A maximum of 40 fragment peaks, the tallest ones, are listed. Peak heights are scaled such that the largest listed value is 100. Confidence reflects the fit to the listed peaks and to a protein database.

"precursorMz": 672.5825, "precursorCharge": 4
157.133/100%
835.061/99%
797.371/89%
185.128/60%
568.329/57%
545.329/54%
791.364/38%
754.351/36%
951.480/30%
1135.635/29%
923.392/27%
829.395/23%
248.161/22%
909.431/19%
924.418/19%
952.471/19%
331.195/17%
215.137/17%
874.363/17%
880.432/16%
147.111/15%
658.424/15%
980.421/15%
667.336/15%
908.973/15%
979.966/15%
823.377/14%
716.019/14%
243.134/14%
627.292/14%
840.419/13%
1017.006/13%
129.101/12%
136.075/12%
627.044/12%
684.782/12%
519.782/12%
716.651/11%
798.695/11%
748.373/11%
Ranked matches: {"ALIEDNSEHDQYHPSGHVIPSLTK": 0.90}
Molecular formula: C117H179N33O40; Precursor error: +0.8 ppm; Backbone bonds with an ion: 9 of 23; Measured neutral mass: 2686.301 Da
Fragment assignments:
157.133 a_2
835.061 y_22^3+
797.371 y_21^3+
185.128 b_2
568.329 y_11^2+
545.329 y_5
754.351 y_20^3+
1135.635 y_11
248.161 y_2
215.137 LT internal
147.111 y_1
658.424 y_6
716.019 y_19^3+
243.134 IE internal
129.101 y_1-H2O
136.075 Y immonium

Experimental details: Sample conditions: organism: Saccharomyces cerevisiae. Digestion: trypsin. Fragmented using HCD.